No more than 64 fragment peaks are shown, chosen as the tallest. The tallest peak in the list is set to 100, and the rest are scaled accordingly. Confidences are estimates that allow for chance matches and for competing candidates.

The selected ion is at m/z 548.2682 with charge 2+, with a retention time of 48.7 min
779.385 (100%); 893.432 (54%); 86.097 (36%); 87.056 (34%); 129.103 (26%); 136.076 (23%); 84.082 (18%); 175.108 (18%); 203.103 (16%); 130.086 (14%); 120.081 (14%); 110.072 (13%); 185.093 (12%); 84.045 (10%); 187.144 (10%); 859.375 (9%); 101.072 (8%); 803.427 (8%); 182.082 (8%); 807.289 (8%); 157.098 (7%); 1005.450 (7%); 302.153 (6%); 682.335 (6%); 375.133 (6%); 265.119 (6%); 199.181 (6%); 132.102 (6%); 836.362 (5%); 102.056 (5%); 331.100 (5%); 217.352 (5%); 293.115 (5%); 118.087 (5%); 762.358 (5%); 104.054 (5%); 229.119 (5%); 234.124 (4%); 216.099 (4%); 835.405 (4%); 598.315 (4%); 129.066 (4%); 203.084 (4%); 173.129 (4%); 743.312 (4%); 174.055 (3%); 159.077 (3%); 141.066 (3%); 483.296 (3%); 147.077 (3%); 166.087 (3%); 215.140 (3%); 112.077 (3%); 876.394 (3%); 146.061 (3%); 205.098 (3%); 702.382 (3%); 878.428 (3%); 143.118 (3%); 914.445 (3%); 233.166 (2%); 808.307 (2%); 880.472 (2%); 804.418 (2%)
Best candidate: TTNPCRIQY
Probability correct: 99%
Chemical formula: C46H74N14O15S | Theoretical neutral mass: 1094.5179 Da | Precursor error: +3.6 ppm | Matched intensity: 57% | Protein: DNA polymerase epsilon subunit 2 (POLE2, P56282) | Precursor neutral mass: 1094.522 Da | Order not fixed by the main ion series: C5-Q8
Ions assigned: y1 +Y at 182.082, y5 at 682.335, y6 +P at 779.385, y7 +N at 893.432, b2 +TT at 203.103, b8 at 914.445, y2-17 at 293.115, y6-17 at 762.358, y7-17 at 876.394, b2-18 at 185.093, a2 at 175.108, int. TN at 216.099, int. PCRIQ at 598.315, immonium Q-17 at 84.045, immonium L/I at 86.097, immonium N at 87.056, immonium Q at 101.072, immonium Y at 136.076

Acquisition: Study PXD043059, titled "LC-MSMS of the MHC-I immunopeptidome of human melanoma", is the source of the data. The biological source of the sample is Homo sapiens. Peptides analyzed as is, no protease digest. Acquisition instrument: orbitrap.